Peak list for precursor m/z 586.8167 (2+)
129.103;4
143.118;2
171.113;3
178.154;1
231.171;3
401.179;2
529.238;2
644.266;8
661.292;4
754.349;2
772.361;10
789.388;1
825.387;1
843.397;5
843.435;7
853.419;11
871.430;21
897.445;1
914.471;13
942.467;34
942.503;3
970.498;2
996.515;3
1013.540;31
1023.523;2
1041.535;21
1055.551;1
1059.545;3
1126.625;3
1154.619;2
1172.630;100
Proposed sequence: REDQDKVAVL 99%
Calculated mass: 1171.6197 Da | Precursor error: -0.7 ppm | Bonds covered: 7 of 9 | Protein match: Acetyl-CoA acetyltransferase, cytosolic (ACAT2, Q9BWD1) | Taxon: Homo sapiens | Observed mass: 1171.619 Da | Residues whose order the peaks leave open: R1-D3
Marked peaks:
  231.17 y(2)
  401.18 b(3)
  529.24 b(4)
  644.27 b(5)
  772.36 b(6)
  871.43 b(7)
  942.47 b(8)
  1041.54 b(9)
  754.35 b(6)-H2O
  853.42 b(7)-H2O
  1023.52 b(9)-H2O
  843.44 a(7)
  914.47 a(8)
  1013.54 a(9)
  1172.63 precursor

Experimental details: The sample was obtained from Homo sapiens. Conditions of this sample: strain: ECN90 beta-cell line; material: pancreatic beta cells; treatment: interferon-alpha; fraction: odd HPLC fractions pool. The experiment did not involve protease digestion of the sample. The mass spectrometer used for acquisition was Q Exactive HF.